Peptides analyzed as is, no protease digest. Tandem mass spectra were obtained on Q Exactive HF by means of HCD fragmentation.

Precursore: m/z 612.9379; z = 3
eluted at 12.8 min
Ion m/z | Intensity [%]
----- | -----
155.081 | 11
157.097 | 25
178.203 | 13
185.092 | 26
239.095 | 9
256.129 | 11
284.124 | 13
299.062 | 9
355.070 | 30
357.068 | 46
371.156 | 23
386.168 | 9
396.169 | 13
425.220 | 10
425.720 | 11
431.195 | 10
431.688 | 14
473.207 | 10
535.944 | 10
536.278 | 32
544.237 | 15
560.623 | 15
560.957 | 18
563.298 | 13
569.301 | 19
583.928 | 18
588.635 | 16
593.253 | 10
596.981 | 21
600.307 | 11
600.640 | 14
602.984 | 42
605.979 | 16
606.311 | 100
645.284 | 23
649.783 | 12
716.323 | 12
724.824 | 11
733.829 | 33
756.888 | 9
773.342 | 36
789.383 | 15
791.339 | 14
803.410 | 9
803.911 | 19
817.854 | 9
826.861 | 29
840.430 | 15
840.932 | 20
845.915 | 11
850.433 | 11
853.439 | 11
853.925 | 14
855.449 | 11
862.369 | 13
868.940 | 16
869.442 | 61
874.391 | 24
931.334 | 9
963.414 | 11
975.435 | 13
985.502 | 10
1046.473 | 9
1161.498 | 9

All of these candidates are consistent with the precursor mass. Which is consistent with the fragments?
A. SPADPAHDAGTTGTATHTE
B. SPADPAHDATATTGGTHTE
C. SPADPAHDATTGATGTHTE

C, which is SPADPAHDATTGATGTHTE.

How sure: near certain, 99%
What each peak is:
| m/z | ion |
|---|---|
| 386.168 | y3 |
| 544.237 | y5 |
| 645.284 | y6 |
| 716.323 | y7 |
| 773.342 | y8 |
| 874.391 | y9 |
| 975.435 | y10 |
| 1046.473 | y11 |
| 1161.498 | y12 |
| 649.783 | y13++ |
| 733.829 | y15++ |
| 826.861 | y17++ |
| 583.928 | y18+++ |
| 185.092 | b2 |
| 256.129 | b3 |
| 371.156 | b4 |
| 791.339 | b8 |
| 396.169 | b8++ |
| 862.369 | b9 |
| 431.688 | b9++ |
| 963.414 | b10 |
| 724.824 | y15-H2O++ |
| 817.854 | y17-H2O++ |
| 473.207 | b10-H2O++ |
| 157.097 | a2 |
| 284.124 | int PAD |